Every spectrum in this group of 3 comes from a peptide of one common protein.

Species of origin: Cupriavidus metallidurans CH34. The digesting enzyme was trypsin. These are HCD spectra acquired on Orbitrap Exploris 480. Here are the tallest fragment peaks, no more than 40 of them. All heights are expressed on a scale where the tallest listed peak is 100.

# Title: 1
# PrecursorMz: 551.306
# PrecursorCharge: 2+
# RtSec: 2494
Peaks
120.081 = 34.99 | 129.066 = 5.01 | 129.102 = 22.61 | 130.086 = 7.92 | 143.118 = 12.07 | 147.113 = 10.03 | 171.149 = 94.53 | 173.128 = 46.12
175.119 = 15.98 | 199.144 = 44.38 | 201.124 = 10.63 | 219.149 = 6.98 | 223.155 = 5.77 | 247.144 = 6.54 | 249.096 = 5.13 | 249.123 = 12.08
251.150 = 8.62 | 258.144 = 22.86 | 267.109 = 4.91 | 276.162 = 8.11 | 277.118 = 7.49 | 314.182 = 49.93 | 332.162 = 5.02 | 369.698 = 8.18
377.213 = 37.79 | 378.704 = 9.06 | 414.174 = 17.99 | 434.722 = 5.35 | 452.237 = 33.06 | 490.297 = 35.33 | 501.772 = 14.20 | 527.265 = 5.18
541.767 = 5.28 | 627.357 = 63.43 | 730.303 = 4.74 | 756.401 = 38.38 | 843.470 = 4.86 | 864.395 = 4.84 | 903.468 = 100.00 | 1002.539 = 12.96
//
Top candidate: VVFEHITTR
How sure: confident
Close rivals: none
Peak assignments: {"175.119": "y(1)", "377.213": "y(3)", "490.297": "y(4)", "627.357": "y(5)", "314.182": "y(5) 2+", "756.401": "y(6)", "378.704": "y(6) 2+", "903.468": "y(7)", "452.237": "y(7) 2+", "1002.539": "y(8)", "501.772": "y(8) 2+", "199.144": "b(2)", "369.698": "y(6)-H2O 2+", "171.149": "a(2)", "219.149": "int. VF-CO", "223.155": "int. HI-CO", "247.144": "int. VF", "249.096": "int. EH-H2O", "249.123": "int. FE-CO", "251.150": "int. HI", "267.109": "int. EH", "277.118": "int. FE", "414.174": "int. FEH", "527.265": "int. FEHI", "120.081": "immonium F"}

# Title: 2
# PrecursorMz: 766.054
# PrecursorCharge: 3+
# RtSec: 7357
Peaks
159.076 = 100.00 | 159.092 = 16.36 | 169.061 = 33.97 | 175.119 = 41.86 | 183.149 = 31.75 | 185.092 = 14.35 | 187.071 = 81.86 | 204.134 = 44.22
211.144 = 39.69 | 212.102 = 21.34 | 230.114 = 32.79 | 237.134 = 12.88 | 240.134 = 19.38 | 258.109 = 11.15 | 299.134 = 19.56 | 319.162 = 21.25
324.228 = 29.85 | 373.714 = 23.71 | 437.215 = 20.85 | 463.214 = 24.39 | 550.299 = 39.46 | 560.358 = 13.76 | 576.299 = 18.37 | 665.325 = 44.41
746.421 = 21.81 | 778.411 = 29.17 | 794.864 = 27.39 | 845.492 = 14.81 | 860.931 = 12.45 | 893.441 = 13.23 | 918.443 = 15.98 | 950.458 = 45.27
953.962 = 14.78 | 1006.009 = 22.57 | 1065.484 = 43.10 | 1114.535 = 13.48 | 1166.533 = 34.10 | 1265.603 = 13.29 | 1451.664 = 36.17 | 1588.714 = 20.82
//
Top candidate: EGVPLLVHGEVTDGDIDIFDR
How sure: confident
Close rivals: none
Peak assignments: {"175.119": "y(1)", "437.215": "y(3)", "550.299": "y(4)", "665.325": "y(5)", "778.411": "y(6)", "893.441": "y(7)", "950.458": "y(8)", "1065.484": "y(9)", "1166.533": "y(10)", "1265.603": "y(11)", "1451.664": "y(13)", "1588.714": "y(14)", "794.864": "y(14) 2+", "1006.009": "y(18) 2+", "187.071": "b(2)", "845.492": "b(8)", "169.061": "b(2)-H2O", "159.076": "a(2)", "183.149": "int. PL-CO", "211.144": "int. PL", "237.134": "int. VH", "324.228": "int. PLL", "560.358": "int. PLLVH"}

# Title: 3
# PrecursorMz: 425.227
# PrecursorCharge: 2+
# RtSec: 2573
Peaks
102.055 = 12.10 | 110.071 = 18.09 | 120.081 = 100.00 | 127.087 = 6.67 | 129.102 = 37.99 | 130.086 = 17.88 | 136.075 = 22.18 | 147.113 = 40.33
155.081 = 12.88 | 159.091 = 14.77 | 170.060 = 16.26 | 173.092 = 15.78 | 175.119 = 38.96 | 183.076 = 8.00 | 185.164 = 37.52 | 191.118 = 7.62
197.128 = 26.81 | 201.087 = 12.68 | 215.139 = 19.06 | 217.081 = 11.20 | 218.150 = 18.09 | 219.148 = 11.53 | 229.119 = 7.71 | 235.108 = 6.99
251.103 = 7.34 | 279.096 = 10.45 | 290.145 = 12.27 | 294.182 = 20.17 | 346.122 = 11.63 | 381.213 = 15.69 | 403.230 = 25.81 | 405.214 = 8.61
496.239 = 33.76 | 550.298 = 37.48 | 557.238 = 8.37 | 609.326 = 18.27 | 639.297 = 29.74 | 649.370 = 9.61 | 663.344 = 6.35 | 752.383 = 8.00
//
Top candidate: EAVFIDR
How sure: confident
Close rivals: none
Peak assignments: {"175.119": "y(1)", "290.145": "y(2)", "403.230": "y(3)", "550.298": "y(4)", "649.370": "y(5)", "201.087": "b(2)", "183.076": "b(2)-H2O", "102.055": "a(1)", "173.092": "a(2)", "120.081": "immonium F"}

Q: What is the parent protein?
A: Dihydroorotase (pyrC, Q1LRD4).

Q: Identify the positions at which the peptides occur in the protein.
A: EGVPLLVHGEVTDGDIDIFDR (130-150), EAVFIDR (151-157), VVFEHITTR (171-179).

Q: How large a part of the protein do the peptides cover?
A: 37 of 344 residues; coverage 11%.